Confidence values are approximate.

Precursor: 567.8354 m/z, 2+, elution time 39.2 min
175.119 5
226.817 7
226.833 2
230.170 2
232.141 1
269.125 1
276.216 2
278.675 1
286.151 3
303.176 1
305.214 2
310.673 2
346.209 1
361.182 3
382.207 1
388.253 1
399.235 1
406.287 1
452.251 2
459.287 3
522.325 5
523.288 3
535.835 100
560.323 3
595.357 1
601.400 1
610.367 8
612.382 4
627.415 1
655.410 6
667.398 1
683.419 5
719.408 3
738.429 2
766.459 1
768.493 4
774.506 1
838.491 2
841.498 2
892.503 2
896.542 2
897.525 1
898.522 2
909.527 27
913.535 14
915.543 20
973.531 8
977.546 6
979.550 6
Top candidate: (tmtpro)-M(ox)APVIQR - 90%
PTMs: a TMTpro tag on the N-terminus and oxidation on M1
Chemical formula: C43[13C]7H88N12[15N]2O13S
Error: +1.0 ppm
Matched intensity: 50%
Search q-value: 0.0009
Observed mass: 1133.656 Da
Residues the ladder does not order: P3-V4
Annotated peaks:
175.119 5 y1
226.817 7 ?
226.833 2 ?
230.170 2 ?
232.141 1 ?
269.125 1 ?
276.216 2 ?
278.675 1 ?
286.151 3 y2-NH3
303.176 1 y2
305.214 2 tag ion
310.673 2 ?
346.209 1 ?
361.182 3 ?
382.207 1 ?
388.253 1 ?
399.235 1 y3-NH3
406.287 1 ?
452.251 2 b1
459.287 3 b2-CH4SO
522.325 5 ?
523.288 3 b2
535.835 100 parent-CH4SO++
560.323 3 ?
595.357 1 y5-NH3
601.400 1 ?
610.367 8 ?
612.382 4 y5
627.415 1 ?
655.410 6 b4-CH4SO
667.398 1 ?
683.419 5 y6
719.408 3 b4
738.429 2 ?
766.459 1 ?
768.493 4 b5-CH4SO
774.506 1 ?
838.491 2 ?
841.498 2 ?
892.503 2 ?
896.542 2 ?
897.525 1 ?
898.522 2 ?
909.527 27 ?
913.535 14 ?
915.543 20 ?
973.531 8 ?
977.546 6 ?
979.550 6 ?

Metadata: The sample was digested using trypsin. The data come from Orbitrap Fusion Lumos.